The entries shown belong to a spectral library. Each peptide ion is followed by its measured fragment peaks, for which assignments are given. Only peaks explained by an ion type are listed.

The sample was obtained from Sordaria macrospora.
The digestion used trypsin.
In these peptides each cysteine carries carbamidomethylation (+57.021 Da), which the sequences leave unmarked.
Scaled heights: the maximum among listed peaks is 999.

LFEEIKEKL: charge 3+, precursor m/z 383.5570
86.097 <999>[immonium L/I]  120.081 <739>[immonium F]  249.123 <405>[internal FE-28]  759.462 <235>[y6]  277.118 <234>[internal FE]  233.165 <166>[a2]  517.335 <162>[y4]  888.506 <152>[y7]  870.491 <152>[y7-18]  630.416 <109>[y5]
240.134 <97>[internal KE-18]  371.228 <95>[y3-18]  518.286 <95>[y8^2]  406.159 <91>[internal FEE]  260.197 <80>[y2]  132.102 <72>[y1]  500.268 <69>[internal EEIK]  386.240 <66>[internal KEK]  741.449 <63>[y6-18]  259.092 <58>[internal EE]
389.240 <54>[y3]  499.323 <46>[y4-18]  242.187 <39>[y2-18]  102.055 <35>[immonium E]  258.146 <35>[internal KE]  261.161 <19>[b2]  84.045 <16>[immonium E-18]  231.096 <15>[internal EE-28]  315.713 <11>[y5^2]
P(correct): 99%

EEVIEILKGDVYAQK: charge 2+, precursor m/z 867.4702
780.388 <999>[y7]  1021.567 <973>[y9]  1263.691 <905>[y11]  908.483 <874>[y8]  259.092 <739>[b2]  358.161 <698>[b3]  1134.656 <629>[y10]  600.286 <547>[b5]  1376.772 <393>[y12]  713.371 <371>[b6]
340.150 <292>[b3-18]  858.466 <279>[prec-18^2]  608.340 <256>[y5]  346.208 <249>[y3]  243.134 <235>[internal IE]  258.145 <234>[y2-17]  471.246 <231>[b4]  509.273 <220>[y4]  129.102 <217>[y1-18]  582.275 <216>[b5-18]
688.890 <214>[y12^2]  453.235 <202>[b4-18]  738.425 <200>[y13^2]  1126.601 <197>[b10]  147.113 <165>[y1]  342.201 <161>[internal EVI]  1245.674 <160>[y11-18]  257.161 <159>[y2-18]  275.171 <158>[y2]  1225.667 <147>[b11]
136.076 <134>[immonium Y]  826.454 <128>[b7]  356.217 <122>[internal IEI]  241.082 <118>[b2-18]  632.351 <111>[y11^2]  231.098 <110>[a2]  567.830 <96>[y10^2]  130.086 <95>[y1-17]  1475.848 <93>[y13]  723.365 <85>[y6]
762.378 <84>[y7-18]  695.361 <70>[b6-18]  185.165 <64>[internal VI-28]  572.292 <64>[a5]  1459.765 <62>[b13]  1388.739 <52>[b12]  685.378 <51>[a6]  213.160 <49>[internal VI]
P(correct): 99%

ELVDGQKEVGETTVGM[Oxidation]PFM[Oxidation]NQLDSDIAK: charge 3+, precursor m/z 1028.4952
1394.659 <999>[y12]  1330.663 <300>[y12-64]  1003.504 <166>[y9]  1150.536 <152>[y10]  648.319 <118>[y6]  761.399 <111>[y7]  998.514 <94>[b9]  1368.645 <93>[b13-18]  218.150 <87>[y2]  243.133 <86>[b2]
1599.717 <76>[y14+i]  1598.704 <66>[y14]  1184.565 <65>[b11]  533.291 <61>[y5]  331.233 <46>[y3]  392.162 <39>[internal M[Oxidation]PF]  881.433 <35>[b8-18]  217.132 <34>[internal PF-28]  1297.602 <28>[y11]  899.438 <27>[b8]
1285.614 <25>[b12]  1386.676 <23>[b13]  889.456 <21>[y8]  1369.624 <21>[b13-17]  1468.727 <20>[b14-17]  245.128 <20>[internal PF]  642.307 <19>[b6]  1377.628 <18>[y12-17]  624.295 <17>[b6-18]  1485.722 <17>[b14]
P(correct): 99%